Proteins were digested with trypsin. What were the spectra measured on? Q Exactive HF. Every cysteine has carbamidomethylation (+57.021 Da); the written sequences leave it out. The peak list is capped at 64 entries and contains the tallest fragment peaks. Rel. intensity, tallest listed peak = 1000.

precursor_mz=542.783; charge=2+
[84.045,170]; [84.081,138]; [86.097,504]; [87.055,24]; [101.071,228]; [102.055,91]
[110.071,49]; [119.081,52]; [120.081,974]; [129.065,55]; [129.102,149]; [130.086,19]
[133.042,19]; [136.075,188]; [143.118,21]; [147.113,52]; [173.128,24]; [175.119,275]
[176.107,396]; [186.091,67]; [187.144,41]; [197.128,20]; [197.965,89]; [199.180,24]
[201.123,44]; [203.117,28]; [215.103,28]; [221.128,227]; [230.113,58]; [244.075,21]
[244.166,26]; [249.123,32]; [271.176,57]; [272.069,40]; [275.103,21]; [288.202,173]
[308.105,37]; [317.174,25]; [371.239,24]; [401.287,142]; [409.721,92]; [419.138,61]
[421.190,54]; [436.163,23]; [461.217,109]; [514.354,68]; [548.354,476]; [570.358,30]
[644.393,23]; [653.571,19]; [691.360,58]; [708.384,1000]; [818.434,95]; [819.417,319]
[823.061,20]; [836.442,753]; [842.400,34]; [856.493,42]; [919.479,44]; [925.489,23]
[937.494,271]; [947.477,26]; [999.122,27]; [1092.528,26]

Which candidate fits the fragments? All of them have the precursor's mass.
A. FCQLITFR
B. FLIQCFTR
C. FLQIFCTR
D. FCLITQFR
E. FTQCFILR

Answer: E

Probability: 99%
Marked peaks:
84.05,Imm-Q-NH3
86.10,Imm-L/I
101.07,Imm-Q
120.08,Imm-F
133.04,Imm-C(cam)
175.12,y1
221.13,a2
230.11,int. TQ
249.12,b2
271.18,y2-NH3
288.20,y2
308.11,int. CF
401.29,y3
421.19,int. CFI
436.16,int. QCF
548.35,y4
691.36,y5-NH3
708.38,y5
819.42,y6-NH3
836.44,y6
919.48,y7-H2O
937.49,y7